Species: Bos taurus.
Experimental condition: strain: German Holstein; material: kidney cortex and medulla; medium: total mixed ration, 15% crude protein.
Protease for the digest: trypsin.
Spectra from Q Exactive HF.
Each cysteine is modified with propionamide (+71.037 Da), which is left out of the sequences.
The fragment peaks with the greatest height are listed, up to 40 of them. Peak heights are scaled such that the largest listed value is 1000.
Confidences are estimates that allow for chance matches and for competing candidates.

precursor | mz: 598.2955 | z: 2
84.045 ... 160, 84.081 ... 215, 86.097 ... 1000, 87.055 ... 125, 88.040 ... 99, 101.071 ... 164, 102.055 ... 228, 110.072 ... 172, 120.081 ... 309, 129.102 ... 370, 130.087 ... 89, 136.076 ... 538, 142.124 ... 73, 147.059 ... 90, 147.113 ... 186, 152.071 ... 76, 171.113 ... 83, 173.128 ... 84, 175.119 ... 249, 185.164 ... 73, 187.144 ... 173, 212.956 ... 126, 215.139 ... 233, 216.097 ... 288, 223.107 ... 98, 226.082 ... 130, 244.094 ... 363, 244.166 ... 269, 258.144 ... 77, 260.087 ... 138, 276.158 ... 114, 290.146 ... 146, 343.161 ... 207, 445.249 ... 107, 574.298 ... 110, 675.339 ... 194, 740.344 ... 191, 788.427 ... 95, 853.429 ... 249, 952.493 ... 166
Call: NEVITSFEEK (0.99)
Elemental formula: C52H82N12O20
Intensity explained: 62%
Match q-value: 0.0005
Protein match: RUN and FYVE domain-containing protein 1 (RUFY1, A0AAA9T405)
Location: 463-472
Observed mass: 1194.576 Da
Annotated peaks: 84.045 -> imm(E-18), 84.081 -> imm(K-17), 86.097 -> imm(L/I), 87.055 -> a1, 102.055 -> imm(E), 120.081 -> imm(F), 129.102 -> y1-18, 130.087 -> y1-17, 147.113 -> y1, 187.144 -> internal IT-28, 215.139 -> internal IT, 216.097 -> a2, 226.082 -> b2-18, 244.094 -> b2, 258.144 -> y2-18, 276.158 -> y2, 343.161 -> b3, 740.344 -> y6, 853.429 -> y7, 952.493 -> y8